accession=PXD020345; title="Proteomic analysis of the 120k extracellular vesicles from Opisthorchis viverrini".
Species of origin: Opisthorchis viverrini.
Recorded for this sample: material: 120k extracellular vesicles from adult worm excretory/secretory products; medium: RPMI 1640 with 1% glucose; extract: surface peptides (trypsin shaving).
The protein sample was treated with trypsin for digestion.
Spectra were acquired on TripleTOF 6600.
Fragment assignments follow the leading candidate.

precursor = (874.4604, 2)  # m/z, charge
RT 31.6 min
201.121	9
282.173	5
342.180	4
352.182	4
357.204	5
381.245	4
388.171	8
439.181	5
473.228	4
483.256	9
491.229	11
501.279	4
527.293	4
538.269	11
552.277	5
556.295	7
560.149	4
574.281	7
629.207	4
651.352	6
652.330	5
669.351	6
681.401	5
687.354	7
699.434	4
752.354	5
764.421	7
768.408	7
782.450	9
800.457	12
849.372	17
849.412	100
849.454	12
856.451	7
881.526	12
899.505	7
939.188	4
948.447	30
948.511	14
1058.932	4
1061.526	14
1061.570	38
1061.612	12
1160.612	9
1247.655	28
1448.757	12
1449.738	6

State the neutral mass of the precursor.
Multiplying (m/z − 1.00728) by 2 gives a neutral mass of 1746.906 Da.

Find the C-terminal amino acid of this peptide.
K, that is, lysine.

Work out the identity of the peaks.
y(6): 752.354
y(7): 849.412
y(9): 1061.570
y(10): 1160.612
y(11): 1247.655
y(14): 1448.757
b(2): 201.121
b(4): 357.204
b(8): 687.354
b(9): 800.457
b(10): 899.505
y(4)-H2O: 473.228
b(6)-H2O: 483.256
b(8)-H2O: 669.351
b(9)-H2O: 782.450
b(10)-H2O: 881.526

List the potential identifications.
LSVGGSSVLVPNFSQEK - 0.99

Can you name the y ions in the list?
y6, y7, y9, y10, y11 and y14.

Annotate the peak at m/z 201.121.
The ion b(2) accounts for m/z 201.121: the first 2 residues (LS), charge 1+.

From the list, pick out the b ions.
b2, b4, b8, b9 and b10.